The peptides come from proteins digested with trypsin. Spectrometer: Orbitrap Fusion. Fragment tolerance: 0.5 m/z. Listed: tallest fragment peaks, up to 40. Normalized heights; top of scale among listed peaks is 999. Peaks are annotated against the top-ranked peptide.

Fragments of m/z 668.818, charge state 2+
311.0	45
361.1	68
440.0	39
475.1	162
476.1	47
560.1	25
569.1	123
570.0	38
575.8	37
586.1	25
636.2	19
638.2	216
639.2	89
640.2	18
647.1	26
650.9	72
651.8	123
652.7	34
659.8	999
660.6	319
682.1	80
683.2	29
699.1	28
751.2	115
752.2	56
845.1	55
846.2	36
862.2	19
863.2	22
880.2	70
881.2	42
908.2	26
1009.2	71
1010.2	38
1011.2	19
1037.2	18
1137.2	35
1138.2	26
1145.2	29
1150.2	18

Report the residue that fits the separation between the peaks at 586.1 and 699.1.
The spacing comes out at 113.0. That corresponds to leucine or isoleucine (L/I), residue mass 113.1.

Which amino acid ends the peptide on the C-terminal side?
R, that is, arginine.

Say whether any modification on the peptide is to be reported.
The answer is no.

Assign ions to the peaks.
361.1 y2; 475.1 y3; 638.2 y4; 751.2 y5; 880.2 y6; 1009.2 y7; 1137.2 y8; 586.1 b5; 699.1 b6; 863.2 y6-NH3; 311.0 b3-NH3; 440.0 b4-NH3; 682.1 b6-NH3; 845.1 b7-NH3; 1145.2 b9-NH3; 569.1 b5-NH3 or y8++; 659.8 precursor-H2O++; 476.1 y3 iso1; 639.2 y4 iso1; 683.2 b6-NH3 iso1; 752.2 y5 iso1; 846.2 b7-NH3 iso1; 881.2 y6 iso1; 1010.2 y7 iso1; 1138.2 y8 iso1

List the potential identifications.
1) QAQEELYNWR (99%)

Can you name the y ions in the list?
y2, y3, y4, y5, y6, y7 and y8.